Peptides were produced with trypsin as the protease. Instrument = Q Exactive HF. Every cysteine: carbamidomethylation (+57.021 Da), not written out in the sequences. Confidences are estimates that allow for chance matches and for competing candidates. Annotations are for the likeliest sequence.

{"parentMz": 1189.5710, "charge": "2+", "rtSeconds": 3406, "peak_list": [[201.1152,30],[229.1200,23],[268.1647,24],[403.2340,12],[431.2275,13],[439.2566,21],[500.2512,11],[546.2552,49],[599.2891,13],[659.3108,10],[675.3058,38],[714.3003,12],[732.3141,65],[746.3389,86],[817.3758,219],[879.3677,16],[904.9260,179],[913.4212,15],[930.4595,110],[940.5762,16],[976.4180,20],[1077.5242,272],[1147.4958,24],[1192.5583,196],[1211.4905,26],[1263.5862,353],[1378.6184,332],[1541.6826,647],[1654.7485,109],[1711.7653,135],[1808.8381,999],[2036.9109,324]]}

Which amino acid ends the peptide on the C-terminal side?
R (arginine).

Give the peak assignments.
675.3058  y5
746.3389  y6 +A
817.3758  y7 +A
930.4595  y8 +I
1077.5242  y9 +F
1192.5583  y10 +D
1263.5862  y11 +A
1378.6184  y12 +D
1541.6826  y13 +Y
1654.7485  y14 +I
1711.7653  y15 +G
1808.8381  y16 +P
904.9260  y16^2
2036.9109  y18 +PM
229.1200  b2 +DL
439.2566  b4 +LP
913.4212  y8-NH3
268.1647  PGI internal
403.2340  FIAA internal
431.2275  PGIY internal
546.2552  PGIYD internal

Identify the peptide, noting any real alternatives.
DLLPMPGIYDADFIAANQEER
Confidence: 0.99
Other contenders: none in contention

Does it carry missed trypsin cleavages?
Zero.

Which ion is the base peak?
Ion y16 is the peak at m/z 1808.8381: the last 16 residues (PGIYDADFIAANQEER), charge 1+.

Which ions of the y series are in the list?
y5, y6, y7, y8, y9, y10, y11, y12, y13, y14, y15, y16 and y18.